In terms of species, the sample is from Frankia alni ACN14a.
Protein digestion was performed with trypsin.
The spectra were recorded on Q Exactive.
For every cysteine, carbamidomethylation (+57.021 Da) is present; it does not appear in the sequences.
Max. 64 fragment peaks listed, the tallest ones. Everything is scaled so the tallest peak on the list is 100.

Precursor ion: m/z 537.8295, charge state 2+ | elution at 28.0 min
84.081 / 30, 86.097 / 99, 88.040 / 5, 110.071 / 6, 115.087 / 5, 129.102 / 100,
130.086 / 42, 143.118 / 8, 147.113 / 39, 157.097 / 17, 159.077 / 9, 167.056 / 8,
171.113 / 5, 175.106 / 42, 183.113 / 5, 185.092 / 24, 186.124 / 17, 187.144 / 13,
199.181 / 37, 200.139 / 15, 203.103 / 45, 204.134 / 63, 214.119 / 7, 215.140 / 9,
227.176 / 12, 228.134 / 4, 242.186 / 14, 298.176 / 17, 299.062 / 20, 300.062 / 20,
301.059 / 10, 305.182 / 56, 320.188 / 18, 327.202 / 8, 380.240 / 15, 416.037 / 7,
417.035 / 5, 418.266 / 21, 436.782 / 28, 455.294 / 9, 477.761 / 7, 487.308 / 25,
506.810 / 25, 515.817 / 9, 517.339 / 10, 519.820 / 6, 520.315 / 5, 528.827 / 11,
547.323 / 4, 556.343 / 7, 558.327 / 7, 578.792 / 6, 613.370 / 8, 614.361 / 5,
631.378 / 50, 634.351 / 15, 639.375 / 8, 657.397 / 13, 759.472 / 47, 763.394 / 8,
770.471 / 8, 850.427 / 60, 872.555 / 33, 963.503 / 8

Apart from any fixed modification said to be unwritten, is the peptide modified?
No.

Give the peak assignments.
y1 (147.113); y2 (204.134); y3 (305.182); y4 (418.266); y5 (517.339); y6 (631.378); y7 (759.472); y7^2 (380.240); y8 (872.555); y8^2 (436.782); y9^2 (487.308); b2 (203.103); b5 (558.327); b6 (657.397); b7 (770.471); y1-H2O (129.102); y1-NH3 (130.086); y2-H2O (186.124); y6-H2O (613.370); b2-H2O (185.092); b3-H2O (298.176); a2 (175.106); prec-H2O^2 (528.827); int. TG (159.077); int. TL-CO (187.144); int. NV (214.119); int. TL (215.140); int. LK (242.186); int. NVL (327.202); int. LKNV (455.294); Imm-K-NH3 (84.081); Imm-L/I (86.097)

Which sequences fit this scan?
TTLKNVLTGK
Reliability: almost certain, 99%
Probably mixed in: ILSESGTTLR, 2+, precursor 538.80. Ions: b2 (227.176); y5 (547.323); y6 (634.351); y7 (763.394); y8 (850.427)